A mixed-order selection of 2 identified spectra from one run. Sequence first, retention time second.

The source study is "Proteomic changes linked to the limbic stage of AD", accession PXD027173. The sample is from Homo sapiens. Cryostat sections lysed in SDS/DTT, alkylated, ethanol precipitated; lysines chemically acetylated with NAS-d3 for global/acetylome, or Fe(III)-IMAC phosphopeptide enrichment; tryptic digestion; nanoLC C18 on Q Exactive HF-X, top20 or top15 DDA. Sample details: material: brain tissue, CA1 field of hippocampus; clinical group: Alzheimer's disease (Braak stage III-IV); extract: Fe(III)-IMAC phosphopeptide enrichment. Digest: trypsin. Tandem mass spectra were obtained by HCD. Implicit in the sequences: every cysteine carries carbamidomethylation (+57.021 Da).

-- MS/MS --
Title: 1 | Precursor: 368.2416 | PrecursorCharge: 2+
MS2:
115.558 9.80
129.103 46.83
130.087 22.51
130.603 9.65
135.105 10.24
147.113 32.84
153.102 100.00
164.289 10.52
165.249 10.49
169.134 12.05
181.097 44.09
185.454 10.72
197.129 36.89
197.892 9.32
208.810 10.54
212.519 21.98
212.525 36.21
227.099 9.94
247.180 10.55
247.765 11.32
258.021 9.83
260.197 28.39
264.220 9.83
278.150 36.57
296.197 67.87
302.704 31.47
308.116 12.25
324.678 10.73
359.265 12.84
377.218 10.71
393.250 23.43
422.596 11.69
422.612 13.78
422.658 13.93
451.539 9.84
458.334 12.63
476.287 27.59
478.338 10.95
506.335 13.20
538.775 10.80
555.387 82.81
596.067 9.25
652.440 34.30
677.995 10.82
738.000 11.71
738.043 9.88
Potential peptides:
  T[-18.0106]PPVVIK	0.90
Ion assignments: y1 = 147.113; y2 = 260.197; y3 = 359.265; y4 = 458.334; y5 = 555.387; y6 = 652.440; b2 = 181.097; b3 = 278.150; b4 = 377.218; b5 = 476.287; y1-H2O = 129.103; y1-NH3 = 130.087; a2 = 153.102; internal PV-CO = 169.134; internal PV = 197.129; internal PVV = 296.197; internal PPVV = 393.250; internal PPVVI = 506.335
tR = 56.8 min

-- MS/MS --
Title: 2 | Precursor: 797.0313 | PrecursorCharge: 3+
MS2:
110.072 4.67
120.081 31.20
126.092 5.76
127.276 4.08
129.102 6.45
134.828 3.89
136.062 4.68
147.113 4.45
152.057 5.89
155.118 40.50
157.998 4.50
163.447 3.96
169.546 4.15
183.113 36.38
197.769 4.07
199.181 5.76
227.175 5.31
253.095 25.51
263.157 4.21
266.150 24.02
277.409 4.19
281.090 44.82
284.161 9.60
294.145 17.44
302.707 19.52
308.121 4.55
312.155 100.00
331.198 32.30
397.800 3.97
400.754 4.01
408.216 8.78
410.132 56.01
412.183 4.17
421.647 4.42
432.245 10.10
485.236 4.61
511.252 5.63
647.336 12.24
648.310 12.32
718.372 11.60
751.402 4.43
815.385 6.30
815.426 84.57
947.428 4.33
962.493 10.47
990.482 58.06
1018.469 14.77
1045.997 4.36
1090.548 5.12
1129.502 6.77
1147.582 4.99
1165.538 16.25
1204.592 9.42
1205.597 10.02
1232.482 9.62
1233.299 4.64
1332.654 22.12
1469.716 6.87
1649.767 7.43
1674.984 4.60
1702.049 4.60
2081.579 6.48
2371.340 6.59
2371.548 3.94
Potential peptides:
  S[+79.9663]LEPAENVHGAGGGAFPASQTPSK	0.99
Ion assignments: y1 = 147.113; y3 = 331.198; y4 = 432.245; y6 = 647.336; y7 = 718.372; y8 = 815.426; y8 2+ = 408.216; y9 = 962.493; y11 = 1090.548; y12 = 1147.582; y13 = 1204.592; y15 = 1332.654; y16 = 1469.716; y21 2+ = 990.482; b2 = 281.090; b3 = 410.132; y1-H2O = 129.102; y22-H2O 2+ = 1045.997; b2-H3PO4 = 183.113; b3-H3PO4 = 312.155; a2 = 253.095; internal PAEN = 412.183; internal PASQT = 485.236; internal PAENV = 511.252; internal PAENVH = 648.310; imm H = 110.072; imm F = 120.081; y13 isotope = 1205.597
tR = 72.8 min